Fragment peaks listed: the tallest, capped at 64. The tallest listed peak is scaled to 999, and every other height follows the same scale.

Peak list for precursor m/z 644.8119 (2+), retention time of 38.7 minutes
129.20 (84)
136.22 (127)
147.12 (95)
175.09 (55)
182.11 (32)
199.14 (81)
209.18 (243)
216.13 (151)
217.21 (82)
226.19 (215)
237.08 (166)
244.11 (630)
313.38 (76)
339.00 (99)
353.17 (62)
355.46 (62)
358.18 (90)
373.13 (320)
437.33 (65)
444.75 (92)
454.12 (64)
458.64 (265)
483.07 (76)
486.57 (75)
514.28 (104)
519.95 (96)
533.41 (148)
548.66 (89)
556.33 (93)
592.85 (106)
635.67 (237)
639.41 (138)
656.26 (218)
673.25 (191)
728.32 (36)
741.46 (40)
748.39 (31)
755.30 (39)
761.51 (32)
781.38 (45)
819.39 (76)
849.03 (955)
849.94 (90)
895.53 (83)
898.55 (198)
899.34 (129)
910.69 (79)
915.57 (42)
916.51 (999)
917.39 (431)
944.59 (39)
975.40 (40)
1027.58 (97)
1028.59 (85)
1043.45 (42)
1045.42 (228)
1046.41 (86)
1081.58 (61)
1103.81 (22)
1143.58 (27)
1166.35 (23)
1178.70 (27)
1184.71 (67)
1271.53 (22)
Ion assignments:
immonium Y 136.22
y1 147.12
a2 216.13
y2-H2O or b2-H2O 226.19
y2 or b2 244.11
y3 358.18
b3 373.13
y8^2+ 458.64
y9-H2O^2+ 514.28
precursor-H2O^2+ 635.67
y6-NH3 639.41
y6 656.26
b6-NH3 673.25
y7 819.39
y8 916.51
y8 iso1 917.39
b9 or y9 1045.42
Peptide matches:
1) NEEPYGQLNPK - 99%
Monoisotopic mass: 1287.6095 Da | Precursor mass error: -0.2 ppm | Matched intensity: 51% | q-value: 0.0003 | Organism: Danio rerio | Precursor neutral mass: 1287.609 Da

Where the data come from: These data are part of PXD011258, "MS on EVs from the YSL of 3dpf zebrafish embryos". In terms of species, the sample is from Danio rerio. Proteins were proteolysed with trypsin. Instrument: LTQ Orbitrap; fragmentation: HCD. Fragment masses are of low resolution, good to about 0.5 m/z.